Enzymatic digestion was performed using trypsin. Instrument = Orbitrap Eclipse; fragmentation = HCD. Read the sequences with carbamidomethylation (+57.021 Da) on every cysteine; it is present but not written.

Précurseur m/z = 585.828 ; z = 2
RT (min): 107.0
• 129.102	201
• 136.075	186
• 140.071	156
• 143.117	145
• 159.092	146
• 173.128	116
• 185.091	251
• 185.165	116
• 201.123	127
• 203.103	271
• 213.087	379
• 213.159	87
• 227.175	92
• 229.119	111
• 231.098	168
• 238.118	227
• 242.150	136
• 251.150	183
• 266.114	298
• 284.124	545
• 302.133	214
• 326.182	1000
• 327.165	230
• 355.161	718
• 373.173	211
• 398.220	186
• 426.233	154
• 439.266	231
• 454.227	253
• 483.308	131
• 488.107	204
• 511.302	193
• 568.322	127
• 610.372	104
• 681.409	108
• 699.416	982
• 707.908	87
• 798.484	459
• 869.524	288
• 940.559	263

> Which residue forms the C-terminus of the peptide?
Leucine or isoleucine [L/I].

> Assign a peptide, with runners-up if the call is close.
1) ETAAVIFLHGL (secure, 99%)

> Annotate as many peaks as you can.
185.165 = internal VI-CO, 203.103 = a2, 213.087 = b2-H2O, 213.159 = internal VI, 231.098 = b2, 242.150 = internal AAV, 251.150 = internal LH, 284.124 = b3-H2O, 302.133 = b3, 326.182 = y3, 355.161 = b4-H2O, 373.173 = b4, 398.220 = internal FLH, 439.266 = y4, 454.227 = b5-H2O, 511.302 = internal IFLH, 699.416 = y6, 798.484 = y7, 869.524 = y8, 940.559 = y9

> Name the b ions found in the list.
b2, b3 and b4.

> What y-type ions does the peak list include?
y3, y4, y6, y7, y8 and y9.

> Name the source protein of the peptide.
palmitoyl-protein hydrolase (LOC100759021, A0A3L7I8J4), residues 23 to 33 (shared; other genes: 1).